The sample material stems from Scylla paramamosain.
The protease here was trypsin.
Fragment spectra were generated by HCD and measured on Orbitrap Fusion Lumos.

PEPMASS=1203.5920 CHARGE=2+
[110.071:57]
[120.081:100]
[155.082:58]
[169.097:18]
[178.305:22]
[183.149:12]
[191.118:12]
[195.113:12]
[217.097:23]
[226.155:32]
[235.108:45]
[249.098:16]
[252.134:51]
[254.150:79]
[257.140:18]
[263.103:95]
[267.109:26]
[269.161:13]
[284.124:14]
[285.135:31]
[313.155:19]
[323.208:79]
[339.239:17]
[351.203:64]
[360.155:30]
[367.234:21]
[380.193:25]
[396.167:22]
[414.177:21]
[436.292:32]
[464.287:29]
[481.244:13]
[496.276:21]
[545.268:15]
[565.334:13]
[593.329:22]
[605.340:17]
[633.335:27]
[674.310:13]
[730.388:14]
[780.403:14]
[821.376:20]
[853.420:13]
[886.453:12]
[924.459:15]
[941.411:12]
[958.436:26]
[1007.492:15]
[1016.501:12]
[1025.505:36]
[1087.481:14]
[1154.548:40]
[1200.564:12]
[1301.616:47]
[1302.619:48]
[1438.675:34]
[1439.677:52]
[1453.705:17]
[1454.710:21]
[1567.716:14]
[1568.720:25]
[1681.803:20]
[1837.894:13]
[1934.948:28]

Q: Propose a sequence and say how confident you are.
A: FDLPPGVLEHFETATRDPAFF (98%)

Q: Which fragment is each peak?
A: 110.071: imm. H; 120.081: imm. F; 235.108: a2; 252.134: int. PPG; 254.150: int. PGV; 263.103: b2; 284.124: int. DPA; 313.155: y2; 351.203: int. PPGV; 367.234: int. PGVL; 380.193: int. LEH; 396.167: int. EHF-H2O; 414.177: int. EHF; 464.287: int. PPGVL; 481.244: y4; 496.276: int. PGVLE; 593.329: int. PPGVLE; 633.335: int. PGVLEH; 853.420: y7; 924.459: y8; 1007.492: y9-H2O; 1025.505: y9; 1154.548: y10; 1301.616: y11; 1302.619: y11 isotope; 1438.675: y12; 1439.677: y12 isotope; 1567.716: y13; 1568.720: y13 isotope

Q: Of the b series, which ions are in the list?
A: b2.

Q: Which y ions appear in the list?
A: y2, y4, y7, y8, y9, y10, y11, y12 and y13.